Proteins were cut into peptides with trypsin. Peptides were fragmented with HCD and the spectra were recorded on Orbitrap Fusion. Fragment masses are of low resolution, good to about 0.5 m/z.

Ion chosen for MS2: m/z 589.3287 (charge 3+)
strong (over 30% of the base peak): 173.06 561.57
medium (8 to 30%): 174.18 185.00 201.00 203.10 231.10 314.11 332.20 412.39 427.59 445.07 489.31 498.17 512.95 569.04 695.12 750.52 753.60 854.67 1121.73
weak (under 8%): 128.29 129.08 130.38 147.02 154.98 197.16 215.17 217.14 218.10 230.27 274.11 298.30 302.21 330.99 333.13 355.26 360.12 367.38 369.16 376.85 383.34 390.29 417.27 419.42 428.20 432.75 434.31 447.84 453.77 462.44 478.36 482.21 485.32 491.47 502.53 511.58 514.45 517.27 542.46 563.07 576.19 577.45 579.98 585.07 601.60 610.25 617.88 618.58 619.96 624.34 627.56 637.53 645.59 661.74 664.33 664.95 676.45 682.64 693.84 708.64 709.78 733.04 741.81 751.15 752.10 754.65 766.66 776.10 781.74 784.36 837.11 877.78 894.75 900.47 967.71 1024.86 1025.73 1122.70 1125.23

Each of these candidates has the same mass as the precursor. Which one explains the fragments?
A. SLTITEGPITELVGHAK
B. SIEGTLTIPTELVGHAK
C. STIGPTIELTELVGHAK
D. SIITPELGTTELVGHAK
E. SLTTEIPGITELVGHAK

E, that is, SLTTEIPGITELVGHAK. The matched b and y ions number 18 for A, 12 for B, 13 for C, 18 for D and 21 for E.

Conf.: high
Fragment ions:
- a2, 173.06
- b3, 302.21
- y3, 355.26
- y4, 412.39
- y14 3+, 489.31
- y10 2+, 512.95
- y11 2+, 561.57
- b6, 645.59
- y7, 753.60
- y7 iso1, 754.65
- y8, 854.67
- y9, 967.71
- y11, 1121.73
- y11 iso1, 1122.70